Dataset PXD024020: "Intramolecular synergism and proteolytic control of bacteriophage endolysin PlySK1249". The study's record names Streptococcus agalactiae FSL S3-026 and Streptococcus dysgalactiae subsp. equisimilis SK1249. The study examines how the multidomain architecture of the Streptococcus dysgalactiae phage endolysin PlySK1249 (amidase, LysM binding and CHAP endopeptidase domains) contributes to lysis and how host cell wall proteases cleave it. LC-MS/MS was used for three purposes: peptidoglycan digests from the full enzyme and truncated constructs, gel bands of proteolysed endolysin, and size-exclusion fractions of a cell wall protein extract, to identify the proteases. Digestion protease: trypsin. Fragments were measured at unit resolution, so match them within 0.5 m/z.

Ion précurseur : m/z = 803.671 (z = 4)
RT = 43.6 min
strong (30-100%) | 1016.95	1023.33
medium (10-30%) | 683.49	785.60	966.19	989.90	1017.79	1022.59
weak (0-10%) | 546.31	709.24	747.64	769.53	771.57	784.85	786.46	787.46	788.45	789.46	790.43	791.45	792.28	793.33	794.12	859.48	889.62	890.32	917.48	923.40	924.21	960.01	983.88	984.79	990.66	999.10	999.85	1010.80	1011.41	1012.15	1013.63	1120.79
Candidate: KAAVAVTTTTAVNHATTTDAQADLANQTQAVK 90%
Calculated mass: 3210.6480 Da; Explained intensity: 26%; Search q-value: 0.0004; Protein: Cell wall surface anchor family protein (pac, A0AB74H3P4); Position in protein: 73-104; Protein's organism: Streptococcus agalactiae; Order not fixed by the main ion series: K1-H14, A15-T16, T17-D23, N26-Q27, T28-Q29, V31-K32
Fragment annotation: 546.31 [y5]; 788.45 [y7]; 859.48 [y8]; 683.49 [b14++]; 769.53 [b16++]; 1120.79 [b23++]; 966.19 [b29+++]; 989.90 [b30+++]; 1022.59 [b31+++ or y31-H2O+++]; 789.46 [y7 isotope]